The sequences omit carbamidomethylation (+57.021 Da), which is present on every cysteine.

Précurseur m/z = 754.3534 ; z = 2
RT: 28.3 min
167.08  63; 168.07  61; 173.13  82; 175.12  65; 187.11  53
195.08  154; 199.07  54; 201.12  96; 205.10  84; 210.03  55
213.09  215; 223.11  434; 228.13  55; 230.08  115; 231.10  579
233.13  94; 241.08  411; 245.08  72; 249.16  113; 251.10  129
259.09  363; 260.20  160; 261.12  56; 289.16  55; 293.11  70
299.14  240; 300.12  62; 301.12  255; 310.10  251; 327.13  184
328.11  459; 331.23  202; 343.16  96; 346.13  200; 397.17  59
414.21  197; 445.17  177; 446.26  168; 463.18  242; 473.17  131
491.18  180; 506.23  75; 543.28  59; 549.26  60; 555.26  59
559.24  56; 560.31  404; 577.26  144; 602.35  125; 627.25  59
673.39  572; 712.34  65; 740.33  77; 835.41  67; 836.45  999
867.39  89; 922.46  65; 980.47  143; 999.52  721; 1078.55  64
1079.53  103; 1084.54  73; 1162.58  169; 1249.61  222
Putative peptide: EESYYYINDAIK
Match confidence: confident
Chemical formula: C69H98N14O24
Mass error: +2.9 ppm
Bonds covered: 9 of 11
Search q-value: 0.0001
Measured neutral mass: 1506.692 Da
Residues the ladder does not order: I11-K12
Peak assignments:
  223.11 int(SY-CO)
  228.13 int(IN)
  230.08 int(ND)
  231.10 a_2
  241.08 b_2-H2O
  251.10 int(SY)
  259.09 b_2
  260.20 y_2
  299.14 int(YY-CO)
  301.12 int(NDA)
  327.13 int(YY)
  328.11 b_3-H2O
  331.23 y_3
  343.16 int(IND)
  346.13 b_3
  446.26 y_4
  491.18 b_4-H2O
  506.23 int(YIND)
  543.28 y_5-NH3
  560.31 y_5
  673.39 y_6
  836.45 y_7
  999.52 y_8
  1162.58 y_9
  1249.61 y_10

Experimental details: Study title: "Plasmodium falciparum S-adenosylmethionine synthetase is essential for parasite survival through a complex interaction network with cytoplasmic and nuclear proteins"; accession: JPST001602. The sample was digested using trypsin. For these spectra the fragmentation method was HCD.